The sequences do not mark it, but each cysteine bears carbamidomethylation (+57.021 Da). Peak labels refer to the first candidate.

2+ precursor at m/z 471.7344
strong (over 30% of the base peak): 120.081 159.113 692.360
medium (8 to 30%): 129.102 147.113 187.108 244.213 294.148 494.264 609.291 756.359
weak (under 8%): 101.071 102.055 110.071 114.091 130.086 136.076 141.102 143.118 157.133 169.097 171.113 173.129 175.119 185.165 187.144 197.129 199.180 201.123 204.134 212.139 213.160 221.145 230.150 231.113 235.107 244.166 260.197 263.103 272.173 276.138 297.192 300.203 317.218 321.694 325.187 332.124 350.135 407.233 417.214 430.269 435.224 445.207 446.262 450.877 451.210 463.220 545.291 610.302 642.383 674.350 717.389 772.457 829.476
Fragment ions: 120.081 -> F immonium | 129.102 -> y1-H2O | 130.086 -> y1-NH3 | 147.113 -> y1 | 159.113 -> a2 | 169.097 -> b2-H2O | 173.129 -> SL-CO internal | 187.108 -> b2 | 201.123 -> SL internal | 230.150 -> y2-CH4SO | 235.107 -> FD-CO internal | 263.103 -> FD internal | 276.138 -> y2-H2O | 294.148 -> y2 | 332.124 -> FDS-H2O internal | 350.135 -> FDS internal | 407.233 -> y3 | 430.269 -> y4-CH4SO | 463.220 -> precursor-NH3++ | 494.264 -> y4 | 545.291 -> y5-CH4SO | 609.291 -> y5 | 692.360 -> y6-CH4SO | 756.359 -> y6
Candidates, best first: {"SVFDSLM(+15.99)K": "99%"}
Monoisotopic mass: 941.4528 Da; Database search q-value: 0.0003; Taxon: Entamoeba histolytica; Stretches of unproven order: S1-V2

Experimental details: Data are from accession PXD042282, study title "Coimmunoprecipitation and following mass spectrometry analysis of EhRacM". This sample is of Entamoeba histolytica HM-1:IMSS origin. The digesting enzyme was trypsin. Instrument of acquisition: Orbitrap Fusion Lumos.